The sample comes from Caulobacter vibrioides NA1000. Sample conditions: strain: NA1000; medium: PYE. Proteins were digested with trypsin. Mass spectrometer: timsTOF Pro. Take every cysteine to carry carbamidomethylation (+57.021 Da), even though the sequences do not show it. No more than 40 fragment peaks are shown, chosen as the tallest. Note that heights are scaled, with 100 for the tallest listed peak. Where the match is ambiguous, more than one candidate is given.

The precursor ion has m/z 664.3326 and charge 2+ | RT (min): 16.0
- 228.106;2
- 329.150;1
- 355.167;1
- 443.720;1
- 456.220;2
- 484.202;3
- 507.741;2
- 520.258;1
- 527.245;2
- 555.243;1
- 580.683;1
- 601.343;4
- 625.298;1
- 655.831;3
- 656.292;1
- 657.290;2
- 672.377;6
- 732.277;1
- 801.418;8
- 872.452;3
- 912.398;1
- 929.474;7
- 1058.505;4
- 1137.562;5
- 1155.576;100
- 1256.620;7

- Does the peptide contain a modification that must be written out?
  No, none to report.

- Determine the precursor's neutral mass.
  By the relation M = (m/z − 1.00728) × 2, M is 1326.651 Da.

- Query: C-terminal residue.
  R, arginine.

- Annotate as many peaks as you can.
  y6: 601.343
y7: 672.377
y8: 801.418
y9: 872.452
y10: 929.474
y11: 1058.505
y12: 1155.576
y13: 1256.620
b6: 527.245
b7: 656.292
b10: 912.398
y12-H2O: 1137.562
precursor-NH3 2+: 655.831
int(PEGAE): 484.202
int(PEGAEA): 555.243

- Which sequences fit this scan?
  ATPEGAEAGQAGIR
Assignment confidence: confident, 99%
Other possibilities: none